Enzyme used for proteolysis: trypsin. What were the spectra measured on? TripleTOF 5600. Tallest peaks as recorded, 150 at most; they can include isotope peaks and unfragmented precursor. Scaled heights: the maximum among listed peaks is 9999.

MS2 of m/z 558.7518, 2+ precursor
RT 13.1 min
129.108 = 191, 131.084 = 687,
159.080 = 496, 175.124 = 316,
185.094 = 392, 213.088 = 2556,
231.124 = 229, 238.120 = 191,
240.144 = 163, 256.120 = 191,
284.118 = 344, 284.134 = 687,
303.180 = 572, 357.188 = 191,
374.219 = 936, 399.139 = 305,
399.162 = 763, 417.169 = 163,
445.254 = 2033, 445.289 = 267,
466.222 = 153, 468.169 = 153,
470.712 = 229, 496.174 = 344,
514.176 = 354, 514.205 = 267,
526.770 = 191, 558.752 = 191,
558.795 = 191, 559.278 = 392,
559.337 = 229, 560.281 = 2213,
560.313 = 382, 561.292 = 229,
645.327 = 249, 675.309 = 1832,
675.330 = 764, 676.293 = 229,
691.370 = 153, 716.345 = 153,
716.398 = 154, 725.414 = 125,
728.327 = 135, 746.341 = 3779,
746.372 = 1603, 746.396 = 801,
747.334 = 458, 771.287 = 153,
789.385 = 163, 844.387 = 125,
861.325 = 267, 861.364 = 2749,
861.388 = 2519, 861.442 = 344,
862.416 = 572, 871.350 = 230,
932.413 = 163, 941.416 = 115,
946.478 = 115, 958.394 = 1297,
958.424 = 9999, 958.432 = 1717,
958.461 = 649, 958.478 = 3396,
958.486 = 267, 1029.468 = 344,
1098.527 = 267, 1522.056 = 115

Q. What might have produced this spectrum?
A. SAPDADDAAGAR
Confidence: very strong, 99%

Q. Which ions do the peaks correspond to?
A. 175.124: y1 +R, 303.180: y3 +GA, 374.219: y4 +A, 445.254: y5 +A, 675.309: y7 +DD, 746.341: y8 +A, 861.364: y9 +D, 958.424: y10 +P, 1029.468: y11 +A, 159.080: b2 +SA, 871.350: b10, 357.188: y4-NH3, 728.327: y8-H2O, 941.416: y10-NH3, 470.712: y10-H2O^2, 238.120: b3-H2O, 131.084: a2, 558.752: prec^2, 185.094: int. PD-CO, 213.088: int. PD, 514.176: int. PDADD, 747.334: y8 iso1